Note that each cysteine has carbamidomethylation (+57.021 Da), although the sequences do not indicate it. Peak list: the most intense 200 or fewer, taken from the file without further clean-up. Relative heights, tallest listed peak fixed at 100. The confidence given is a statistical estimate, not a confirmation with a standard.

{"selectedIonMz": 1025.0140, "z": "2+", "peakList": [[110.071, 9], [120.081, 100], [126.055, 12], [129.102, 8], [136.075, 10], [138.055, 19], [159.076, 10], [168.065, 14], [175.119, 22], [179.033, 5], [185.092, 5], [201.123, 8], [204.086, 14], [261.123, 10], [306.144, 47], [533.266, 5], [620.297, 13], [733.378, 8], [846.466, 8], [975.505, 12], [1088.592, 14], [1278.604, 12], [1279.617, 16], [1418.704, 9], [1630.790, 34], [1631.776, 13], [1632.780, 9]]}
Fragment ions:
175.119 y1
533.266 y5
620.297 y6
733.378 y7
846.466 y8
975.505 y9
1088.592 y10
1418.704 y13
1630.790 y15
159.076 b2
306.144 b3
201.123 int(LS)
120.081 immonium F
Likeliest peptide: TGFIPDTNDLELLSSGVDR (prob. 99%)
Modified residues: none
Calculated monoisotopic mass: 2048.0062 Da
Mass error: +3.5 ppm
Explained intensity: 65%
Bond coverage: 11 of 18
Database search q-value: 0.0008
Protein match: Complement C3 (C3, P01026)
Protein positions: 1409-1427
Taxon: Rattus norvegicus

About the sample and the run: Derived from Rattus norvegicus. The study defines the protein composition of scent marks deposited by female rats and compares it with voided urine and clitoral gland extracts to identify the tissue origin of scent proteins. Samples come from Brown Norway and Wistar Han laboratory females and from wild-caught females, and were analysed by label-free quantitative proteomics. enzyme=trypsin.